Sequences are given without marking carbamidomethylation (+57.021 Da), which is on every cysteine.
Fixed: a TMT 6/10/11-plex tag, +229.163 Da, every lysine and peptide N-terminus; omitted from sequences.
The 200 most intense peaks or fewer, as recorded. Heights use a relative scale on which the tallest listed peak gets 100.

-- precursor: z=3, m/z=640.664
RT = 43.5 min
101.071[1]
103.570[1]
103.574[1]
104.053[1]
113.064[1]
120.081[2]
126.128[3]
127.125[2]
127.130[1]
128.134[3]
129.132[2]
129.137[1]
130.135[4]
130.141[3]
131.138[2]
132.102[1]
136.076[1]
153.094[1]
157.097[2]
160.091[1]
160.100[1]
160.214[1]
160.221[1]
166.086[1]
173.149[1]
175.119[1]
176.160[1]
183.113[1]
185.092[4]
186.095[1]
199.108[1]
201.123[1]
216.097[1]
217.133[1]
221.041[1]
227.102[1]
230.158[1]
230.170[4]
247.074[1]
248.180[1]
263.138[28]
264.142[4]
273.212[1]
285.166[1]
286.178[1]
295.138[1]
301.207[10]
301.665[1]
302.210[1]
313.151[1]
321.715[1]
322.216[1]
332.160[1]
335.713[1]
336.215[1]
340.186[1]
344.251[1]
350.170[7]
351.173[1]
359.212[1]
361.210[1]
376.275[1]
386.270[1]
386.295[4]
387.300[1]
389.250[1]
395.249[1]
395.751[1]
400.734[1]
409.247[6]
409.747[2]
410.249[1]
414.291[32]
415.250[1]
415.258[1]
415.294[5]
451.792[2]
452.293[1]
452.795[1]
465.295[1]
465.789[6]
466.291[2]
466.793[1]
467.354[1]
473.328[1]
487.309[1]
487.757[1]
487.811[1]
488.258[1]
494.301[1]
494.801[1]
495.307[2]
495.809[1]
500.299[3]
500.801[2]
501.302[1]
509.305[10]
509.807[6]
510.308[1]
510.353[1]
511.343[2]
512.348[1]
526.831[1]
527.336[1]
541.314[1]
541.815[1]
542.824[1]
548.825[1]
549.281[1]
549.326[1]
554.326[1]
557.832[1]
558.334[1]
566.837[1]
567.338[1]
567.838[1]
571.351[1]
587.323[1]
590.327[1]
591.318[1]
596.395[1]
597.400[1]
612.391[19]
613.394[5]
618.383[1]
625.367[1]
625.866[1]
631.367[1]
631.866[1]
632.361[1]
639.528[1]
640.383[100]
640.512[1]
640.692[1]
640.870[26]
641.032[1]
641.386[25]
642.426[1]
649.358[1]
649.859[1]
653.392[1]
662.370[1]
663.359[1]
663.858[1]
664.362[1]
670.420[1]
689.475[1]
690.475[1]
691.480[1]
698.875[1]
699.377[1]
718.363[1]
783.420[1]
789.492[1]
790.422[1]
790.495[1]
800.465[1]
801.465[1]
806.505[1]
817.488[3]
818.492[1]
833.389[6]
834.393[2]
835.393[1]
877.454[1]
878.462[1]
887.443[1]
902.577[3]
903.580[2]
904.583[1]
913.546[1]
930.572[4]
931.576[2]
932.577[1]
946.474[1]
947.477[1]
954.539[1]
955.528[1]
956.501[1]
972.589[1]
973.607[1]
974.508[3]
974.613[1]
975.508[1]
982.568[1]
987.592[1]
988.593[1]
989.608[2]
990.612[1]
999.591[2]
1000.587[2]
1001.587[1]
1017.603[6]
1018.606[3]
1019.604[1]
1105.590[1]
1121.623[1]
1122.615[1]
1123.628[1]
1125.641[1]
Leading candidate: EEVMDIPSQICITR
Confidence: 90%
Modifications: only the fixed ones | Bond coverage: 12 of 13 | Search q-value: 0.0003 | Stretches of unproven order: I12-T13
Interpreted peaks:
101.071,Imm-Q
104.053,Imm-M
126.128,reporter ion
127.125,reporter ion
127.130,reporter ion
128.134,reporter ion
129.132,reporter ion
129.137,reporter ion
130.135,reporter ion
130.141,reporter ion
131.138,reporter ion
175.119,y1
230.170,whole tag
359.212,b1
389.250,y3
487.757,y8++
488.258,b2
549.281,y4
587.323,b3
662.370,y5
718.363,b4
790.422,y6
833.389,b5
834.393,b5 isotope
835.393,b5 2nd isotope
877.454,y7
878.462,y7 isotope
946.474,b6
947.477,b6 isotope
956.501,y8-H2O
974.508,y8
975.508,y8 isotope

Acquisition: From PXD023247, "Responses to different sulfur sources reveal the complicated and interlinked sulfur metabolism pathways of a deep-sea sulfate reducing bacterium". The sample is from Oceanidesulfovibrio marinus. Proteins were subjected to digestion with trypsin. Peptides were fragmented with HCD and the spectra were recorded on Q Exactive Plus.